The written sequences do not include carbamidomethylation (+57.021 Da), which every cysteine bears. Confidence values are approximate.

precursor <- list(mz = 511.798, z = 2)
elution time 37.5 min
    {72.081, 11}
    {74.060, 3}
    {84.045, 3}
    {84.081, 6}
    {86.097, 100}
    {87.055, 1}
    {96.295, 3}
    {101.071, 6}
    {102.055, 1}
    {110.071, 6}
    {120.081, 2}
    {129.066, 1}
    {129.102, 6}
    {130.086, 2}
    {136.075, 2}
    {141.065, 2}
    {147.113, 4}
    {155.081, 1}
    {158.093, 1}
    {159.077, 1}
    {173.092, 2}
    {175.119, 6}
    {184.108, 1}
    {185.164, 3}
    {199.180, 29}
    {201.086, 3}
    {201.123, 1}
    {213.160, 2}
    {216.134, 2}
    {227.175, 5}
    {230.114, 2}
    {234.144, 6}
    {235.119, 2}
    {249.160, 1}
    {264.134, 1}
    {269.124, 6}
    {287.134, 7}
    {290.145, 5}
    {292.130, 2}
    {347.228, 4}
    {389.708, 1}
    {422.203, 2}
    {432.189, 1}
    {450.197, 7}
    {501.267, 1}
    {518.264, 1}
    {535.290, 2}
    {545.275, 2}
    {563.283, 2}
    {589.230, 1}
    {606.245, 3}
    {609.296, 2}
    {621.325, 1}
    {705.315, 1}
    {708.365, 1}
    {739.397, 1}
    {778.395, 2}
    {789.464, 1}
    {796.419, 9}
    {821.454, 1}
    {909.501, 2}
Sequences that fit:
- LLGTQYISK (0.99)
Chemical formula: C47H79N11O14 | Calculated mass: 1021.5808 Da | Intensity explained: 74% | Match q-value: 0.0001 | Protein: Multidrug efflux pump subunit AcrA (acrA, P0AE07) | Location: 132-140 | Stretches of unproven order: T4-Y6
Assigned peaks:
74.060,T immonium
84.045,Q-NH3 immonium
84.081,K-NH3 immonium
86.097,L/I immonium
101.071,Q immonium
129.102,y1-H2O
130.086,y1-NH3
136.075,Y immonium
141.065,internal-GT-H2O
147.113,y1
159.077,internal-GT
199.180,a2
201.123,internal-IS
216.134,y2-H2O
227.175,b2
230.114,internal-TQ
234.144,y2
264.134,internal-QY-CO
269.124,internal-GTQ-H2O
287.134,internal-GTQ
292.130,internal-QY
347.228,y3
389.708,y7-H2O 2+
450.197,internal-GTQY
621.325,y5-NH3
739.397,y6
796.419,y7
909.501,y8

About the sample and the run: Sample from Escherichia coli. Digest: trypsin. MS2 spectra: HCD, acquired on Q Exactive.